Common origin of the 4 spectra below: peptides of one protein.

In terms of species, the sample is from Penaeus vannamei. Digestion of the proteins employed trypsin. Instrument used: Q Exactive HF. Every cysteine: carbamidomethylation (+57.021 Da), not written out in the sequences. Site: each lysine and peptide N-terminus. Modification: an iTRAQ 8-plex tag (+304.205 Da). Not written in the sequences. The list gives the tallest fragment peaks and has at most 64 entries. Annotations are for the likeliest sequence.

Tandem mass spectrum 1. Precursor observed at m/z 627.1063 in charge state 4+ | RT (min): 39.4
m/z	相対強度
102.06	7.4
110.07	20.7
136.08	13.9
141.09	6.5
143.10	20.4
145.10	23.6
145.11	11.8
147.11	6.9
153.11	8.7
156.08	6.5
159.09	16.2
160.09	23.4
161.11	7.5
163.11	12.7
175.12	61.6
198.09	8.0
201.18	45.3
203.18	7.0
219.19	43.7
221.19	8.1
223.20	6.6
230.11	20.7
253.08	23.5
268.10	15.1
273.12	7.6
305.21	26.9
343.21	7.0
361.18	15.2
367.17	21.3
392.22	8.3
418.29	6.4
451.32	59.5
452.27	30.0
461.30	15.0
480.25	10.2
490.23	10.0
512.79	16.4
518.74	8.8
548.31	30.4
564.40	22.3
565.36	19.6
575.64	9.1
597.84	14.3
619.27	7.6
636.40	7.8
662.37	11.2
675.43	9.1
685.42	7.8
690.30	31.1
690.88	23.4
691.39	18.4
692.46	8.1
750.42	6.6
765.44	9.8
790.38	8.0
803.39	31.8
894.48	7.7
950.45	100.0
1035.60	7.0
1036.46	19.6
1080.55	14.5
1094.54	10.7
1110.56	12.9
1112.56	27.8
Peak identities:
ion	m/z
y(1)	451.32
b(8) 2+	548.31
intact tag	305.21
b(11) 2+	690.88
y(2)	564.40
immonium H	110.07
b(7) 2+	512.79
b(9) 2+	597.84
b(10) 2+	662.37
y(3)-NH3	675.43
b(5) 2+	392.22
y(3)	692.46
immonium E	102.06
Rank 1: AAQAHLQAVEGFNTAQLK (99%)
Looks chimeric with: FLAEEADR (2+), giving y(1) 175.12, y(3) 361.18, y(4) 490.23, b(2) 565.36, b(3) 636.40, y(6) 690.30, b(4) 765.44, y(7) 803.39, b(5) 894.48, b(7) 1080.55

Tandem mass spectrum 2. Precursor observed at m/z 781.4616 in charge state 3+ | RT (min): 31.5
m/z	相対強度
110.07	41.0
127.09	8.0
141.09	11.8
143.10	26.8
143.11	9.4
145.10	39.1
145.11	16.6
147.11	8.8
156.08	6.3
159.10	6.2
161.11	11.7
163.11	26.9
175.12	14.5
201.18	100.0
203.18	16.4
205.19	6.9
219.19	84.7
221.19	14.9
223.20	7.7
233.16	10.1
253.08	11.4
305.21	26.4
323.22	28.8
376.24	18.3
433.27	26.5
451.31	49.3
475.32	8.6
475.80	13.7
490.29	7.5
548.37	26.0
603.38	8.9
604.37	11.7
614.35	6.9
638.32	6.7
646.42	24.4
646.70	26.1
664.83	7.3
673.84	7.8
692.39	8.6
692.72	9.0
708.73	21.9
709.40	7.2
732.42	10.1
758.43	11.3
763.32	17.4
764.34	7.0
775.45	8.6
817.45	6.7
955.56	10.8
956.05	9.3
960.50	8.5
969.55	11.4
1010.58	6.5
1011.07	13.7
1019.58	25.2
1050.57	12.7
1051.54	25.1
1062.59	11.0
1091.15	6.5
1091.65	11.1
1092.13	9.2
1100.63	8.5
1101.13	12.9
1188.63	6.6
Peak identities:
ion	m/z
y(1)	451.31
immonium H	110.07
b(1)	433.27
b(7)	1051.54
y(6) 2+	646.42
y(12) 2+	955.56
b(4)	732.42
b(3)	603.38
p-H2O 3+	775.45
b(10) 2+	673.84
b(2)	490.29
b(10)-H2O 2+	664.83
b(9) 2+	638.32
Rank 1: QGIEGFDHSALKK (99%)

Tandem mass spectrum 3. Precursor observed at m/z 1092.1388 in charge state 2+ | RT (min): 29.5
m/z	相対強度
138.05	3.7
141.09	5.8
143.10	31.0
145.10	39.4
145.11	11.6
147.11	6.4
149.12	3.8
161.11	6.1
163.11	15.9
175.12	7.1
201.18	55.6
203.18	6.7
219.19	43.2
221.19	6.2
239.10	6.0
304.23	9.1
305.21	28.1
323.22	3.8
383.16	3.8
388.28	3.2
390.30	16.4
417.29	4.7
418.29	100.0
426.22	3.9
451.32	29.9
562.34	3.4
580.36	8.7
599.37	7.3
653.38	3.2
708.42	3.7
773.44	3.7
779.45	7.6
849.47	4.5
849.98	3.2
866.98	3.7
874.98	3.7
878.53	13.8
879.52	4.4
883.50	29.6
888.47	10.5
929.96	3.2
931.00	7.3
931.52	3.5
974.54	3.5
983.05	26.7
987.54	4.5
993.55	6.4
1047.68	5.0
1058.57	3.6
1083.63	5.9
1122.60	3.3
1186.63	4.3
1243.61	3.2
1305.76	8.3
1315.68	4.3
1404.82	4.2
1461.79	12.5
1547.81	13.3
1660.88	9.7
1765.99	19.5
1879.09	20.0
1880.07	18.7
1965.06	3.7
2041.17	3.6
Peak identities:
ion	m/z
b(1)	418.29
y(1)	451.32
y(10) 2+	883.50
intact tag	305.21
y(10)	1765.99
a(1)	390.30
y(5)	878.53
internal PNKED	888.47
y(2)	580.36
b(6)	1305.76
y(4)	779.45
y(6)	993.55
p-NH3 2+	1083.63
internal PNKEDV	987.54
b(7)	1404.82
b(10) 2+	866.98
y(3)	708.42
y(10)-NH3 2+	874.98
internal PNKE	773.44
y(2)-H2O	562.34
y(7)	1122.60
b(6) 2+	653.38
Rank 1: LPNKEDVAQEK (99%)

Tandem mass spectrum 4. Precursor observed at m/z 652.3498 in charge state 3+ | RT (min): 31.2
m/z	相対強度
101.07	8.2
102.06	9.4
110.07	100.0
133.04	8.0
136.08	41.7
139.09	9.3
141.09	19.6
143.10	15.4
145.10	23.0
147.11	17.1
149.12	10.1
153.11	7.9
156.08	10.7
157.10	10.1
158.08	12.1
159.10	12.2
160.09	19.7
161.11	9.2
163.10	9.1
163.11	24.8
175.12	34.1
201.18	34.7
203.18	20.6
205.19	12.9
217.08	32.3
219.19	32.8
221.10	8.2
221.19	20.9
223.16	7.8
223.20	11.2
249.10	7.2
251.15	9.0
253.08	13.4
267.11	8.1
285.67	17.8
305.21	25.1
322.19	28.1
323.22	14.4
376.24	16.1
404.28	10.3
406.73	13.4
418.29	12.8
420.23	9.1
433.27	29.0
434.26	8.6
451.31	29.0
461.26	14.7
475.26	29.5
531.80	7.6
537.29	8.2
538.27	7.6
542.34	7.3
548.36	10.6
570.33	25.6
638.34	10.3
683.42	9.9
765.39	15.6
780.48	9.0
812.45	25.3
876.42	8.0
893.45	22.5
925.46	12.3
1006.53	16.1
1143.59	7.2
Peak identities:
ion	m/z
immonium H	110.07
y(1)	175.12
b(5) 2+	475.26
b(1)	433.27
y(2)	322.19
b(2)	570.33
b(4)	812.45
y(7)	893.45
b(2) 2+	285.67
y(8)	1006.53
y(6)	765.39
b(4) 2+	406.73
b(3)	683.42
immonium E	102.06
immonium Q	101.07
y(7)-NH3	876.42
b(6) 2+	531.80
a(2)	542.34
y(9)	1143.59
Rank 1: QHIEHLQNISEFR (99%)

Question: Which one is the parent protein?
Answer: Beta-thymosin 3 (C7M84_021315, A0A423U8V3).

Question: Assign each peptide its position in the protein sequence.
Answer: LPNKEDVAQEK (406-416), QHIEHLQNISEFR (417-429), AAQAHLQAVEGFNTAQLK (455-472), QGIEGFDHSALKK (499-511).

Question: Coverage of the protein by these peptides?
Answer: 10% of the protein: 55 of 532 residues.